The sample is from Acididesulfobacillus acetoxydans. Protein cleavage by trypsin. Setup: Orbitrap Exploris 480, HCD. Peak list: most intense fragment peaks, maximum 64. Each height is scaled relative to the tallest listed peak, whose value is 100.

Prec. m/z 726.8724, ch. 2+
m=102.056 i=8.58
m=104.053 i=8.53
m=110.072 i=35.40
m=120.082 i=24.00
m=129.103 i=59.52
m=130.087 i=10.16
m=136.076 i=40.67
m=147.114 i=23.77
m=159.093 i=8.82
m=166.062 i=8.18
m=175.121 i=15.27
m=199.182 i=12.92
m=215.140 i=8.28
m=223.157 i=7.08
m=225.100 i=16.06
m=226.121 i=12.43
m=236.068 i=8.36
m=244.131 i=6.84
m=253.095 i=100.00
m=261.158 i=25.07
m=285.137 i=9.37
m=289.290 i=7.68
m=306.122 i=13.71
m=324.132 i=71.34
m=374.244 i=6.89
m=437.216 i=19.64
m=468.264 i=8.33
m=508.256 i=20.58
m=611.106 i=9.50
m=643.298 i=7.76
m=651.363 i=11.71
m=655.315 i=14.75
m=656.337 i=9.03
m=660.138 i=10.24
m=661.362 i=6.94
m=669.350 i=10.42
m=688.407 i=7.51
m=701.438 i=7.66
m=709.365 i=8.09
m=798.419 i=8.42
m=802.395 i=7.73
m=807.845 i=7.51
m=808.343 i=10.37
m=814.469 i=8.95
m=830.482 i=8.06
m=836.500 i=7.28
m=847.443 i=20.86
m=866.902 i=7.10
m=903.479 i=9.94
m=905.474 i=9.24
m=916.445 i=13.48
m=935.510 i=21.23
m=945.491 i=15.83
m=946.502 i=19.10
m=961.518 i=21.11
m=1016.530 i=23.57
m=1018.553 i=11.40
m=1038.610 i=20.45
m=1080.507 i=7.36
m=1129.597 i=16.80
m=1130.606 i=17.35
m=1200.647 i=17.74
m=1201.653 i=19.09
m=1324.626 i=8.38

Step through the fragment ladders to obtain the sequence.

The neutral mass calculated from the precursor m/z 726.8724 and charge 2+ is 1451.730 Da.

y fragments, read from the C-terminus, starting with one water and one proton (19.018):
y1 147.114: +128.096 = K
y2 261.158: +114.044 = N
y3 374.244: +113.086 = L/I
y(n) 798.419: +424.175 = a stretch that the mass alone does not identify
y(n) 945.491: +147.072 = F
y(n) 1016.530: +71.039 = A
y(n) 1129.597: +113.067 = L/I
y(n) 1200.647: +71.050 = A
Last y ion to MH+: 252.09 = possibly D + H (order not shown)

The b series goes from the N-terminus, and its starting value is a proton (1.007):
b2 253.095: +252.088 = possibly D + H (order not shown)
b3 324.132: +71.037 = A
b4 437.216: +113.084 = L/I
b5 508.256: +71.040 = A
b6 655.315: +147.059 = F
b7 802.395: +147.080 = F
b8 916.445: +114.050 = N

b 916.445 plus y 374.244 differs from the neutral mass plus two protons by 163.06 = Y

These steps get as far as [252.088 Da]ALAFFNYLNK, leaving the gaps open. L is written for L/I.

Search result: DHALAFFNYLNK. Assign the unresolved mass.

252.088: DH, 252.086 by calculation
Calculated mass 1451.720 Da; observed 1451.730 Da.

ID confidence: high
Fragment matches: 110.07 (imm. H), 120.08 (imm. F), 129.10 (y1-H2O+), 130.09 (y1-NH3+), 136.08 (imm. Y), 147.11 (y1+), 225.10 (a2+), 244.13 (y2-NH3+), 253.10 (b2+), 261.16 (y2+), 306.12 (b3-H2O+), 324.13 (b3+), 374.24 (y3+), 437.22 (b4+), 508.26 (b5+), 655.32 (b6+), 669.35 (y11++), 798.42 (y6+), 802.40 (b7+), 916.45 (b8+), 945.49 (y7+), 1016.53 (y8+), 1129.60 (y9+), 1130.61 (y9+ iso1), 1200.65 (y10+), 1201.65 (y10+ iso1)